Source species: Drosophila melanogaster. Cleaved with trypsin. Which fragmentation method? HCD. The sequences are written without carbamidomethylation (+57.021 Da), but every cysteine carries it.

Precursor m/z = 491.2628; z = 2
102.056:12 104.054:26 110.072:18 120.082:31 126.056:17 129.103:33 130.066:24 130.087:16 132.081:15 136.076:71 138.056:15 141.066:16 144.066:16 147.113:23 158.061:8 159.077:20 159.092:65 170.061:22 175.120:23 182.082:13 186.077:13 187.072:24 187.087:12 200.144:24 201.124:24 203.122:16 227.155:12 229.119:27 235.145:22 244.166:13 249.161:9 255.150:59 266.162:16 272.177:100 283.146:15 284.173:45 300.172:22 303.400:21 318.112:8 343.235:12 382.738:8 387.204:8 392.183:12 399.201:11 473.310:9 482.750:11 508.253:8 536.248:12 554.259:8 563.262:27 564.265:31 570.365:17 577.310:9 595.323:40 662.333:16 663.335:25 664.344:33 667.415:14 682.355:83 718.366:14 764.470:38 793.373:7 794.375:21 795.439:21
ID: WLSPVDHK
Probability correct: 99%
Mass error: +3.1 ppm
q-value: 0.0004
From protein: Large ribosomal subunit protein uL16m (mRpL16, O46082)
Residues: 241-248
Organism: Drosophila melanogaster
Neutral mass: 980.511 Da
Order not fixed by the main ion series: P4-V5
Identified fragments: 147.113 [y1 +K] | 284.173 [y2 +H] | 399.201 [y3 +D] | 595.323 [y5 +PV] | 682.355 [y6 +S] | 795.439 [y7 +L] | 300.172 [b2 +WL] | 387.204 [b3 +S] | 129.103 [y1-H2O] | 130.087 [y1-NH3] | 266.162 [y2-H2O] | 577.310 [y5-H2O] | 664.344 [y6-H2O] | 272.177 [a2] | 482.750 [parent-NH3++] | 110.072 [imm H] | 159.092 [imm W]
Likely also present: GEMVCIDR, charge 2, m/z 490.22; its peaks: 175.120 [y1] | 187.072 [b2] | 318.112 [b3] | 563.262 [y4] | 662.333 [y5] | 793.373 [y6]